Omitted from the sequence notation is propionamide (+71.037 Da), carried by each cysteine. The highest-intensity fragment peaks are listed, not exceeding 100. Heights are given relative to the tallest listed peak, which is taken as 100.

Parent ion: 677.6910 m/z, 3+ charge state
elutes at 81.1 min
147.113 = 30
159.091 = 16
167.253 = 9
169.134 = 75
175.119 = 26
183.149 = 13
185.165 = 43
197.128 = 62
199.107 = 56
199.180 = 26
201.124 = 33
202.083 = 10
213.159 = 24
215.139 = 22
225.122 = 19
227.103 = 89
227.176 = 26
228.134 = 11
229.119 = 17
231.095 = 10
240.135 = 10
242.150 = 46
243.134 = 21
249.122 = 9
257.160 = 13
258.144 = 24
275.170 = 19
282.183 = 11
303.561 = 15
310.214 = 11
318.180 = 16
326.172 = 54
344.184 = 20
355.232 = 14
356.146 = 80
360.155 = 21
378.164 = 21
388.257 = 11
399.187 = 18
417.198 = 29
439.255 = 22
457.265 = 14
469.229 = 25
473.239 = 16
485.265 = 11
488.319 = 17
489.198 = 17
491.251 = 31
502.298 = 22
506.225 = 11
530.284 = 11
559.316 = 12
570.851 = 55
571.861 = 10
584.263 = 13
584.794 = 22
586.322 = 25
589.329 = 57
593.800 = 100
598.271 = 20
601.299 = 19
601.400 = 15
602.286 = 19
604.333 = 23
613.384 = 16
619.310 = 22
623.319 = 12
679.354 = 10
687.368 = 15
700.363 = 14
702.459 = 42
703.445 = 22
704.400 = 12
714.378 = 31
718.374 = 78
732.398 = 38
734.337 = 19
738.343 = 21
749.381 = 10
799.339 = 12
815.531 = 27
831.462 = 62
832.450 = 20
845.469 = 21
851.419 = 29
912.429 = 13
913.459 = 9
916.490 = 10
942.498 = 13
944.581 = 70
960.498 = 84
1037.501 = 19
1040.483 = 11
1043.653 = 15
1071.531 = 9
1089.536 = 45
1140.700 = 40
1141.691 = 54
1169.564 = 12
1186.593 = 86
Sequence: LQFTELLPEEIESNLQK
Probability: 99%
Alternative assignments: none found
PTMs: none
Calculated mass: 2030.0572 Da
Matched intensity: 47%
Bonds covered: 13 of 16
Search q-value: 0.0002
Source protein: Complex I assembly factor TIMMDC1, mitochondrial (TIMMDC1, Q0II32)
Residues: 240-256
Species: Bos taurus
Precursor neutral mass: 2030.051 Da
Residues the ladder does not order: L1-Q2, F3-E5
Fragment ions:
593.800 → y10++
1186.593 → y10
960.498 → y8
356.146 → int. PEE
718.374 → y6
831.462 → y7
589.329 → y5
326.172 → int. TEL-H2O
242.150 → b2
1089.536 → y9
732.398 → b6
714.378 → b6-H2O
491.251 → int. FTEL
147.113 → y1
469.229 → int. LPEE
258.144 → y2-NH3
619.310 → b5
502.298 → y4
584.794 → y10-H2O++
378.164 → int. FTE
845.469 → b7
360.155 → int. FTE-H2O
344.184 → int. TEL
598.271 → int. PEEIE
602.286 → b5-NH3
601.299 → b5-H2O
275.170 → y2
225.122 → b2-NH3
473.239 → b4-NH3
457.265 → int. TELL
700.363 → y6-H2O
942.498 → y8-H2O
257.160 → y2-H2O
1169.564 → y10-NH3
704.400 → a6
506.225 → int. QFTE
388.257 → y3
485.265 → y4-NH3
1071.531 → y9-H2O
Apparently also in the isolation window: IVPVEITISLLR [z=2] - y1 175.119, b2 213.159, b3 310.214, y4 488.319, y5 601.400, y7 815.531, y8 944.581, y10 1140.700

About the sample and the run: The material is from Bos taurus. Experimental condition: strain: German Holstein; material: kidney cortex and medulla; medium: total mixed ration, 15% crude protein. Digest: trypsin. Acquired on Q Exactive HF.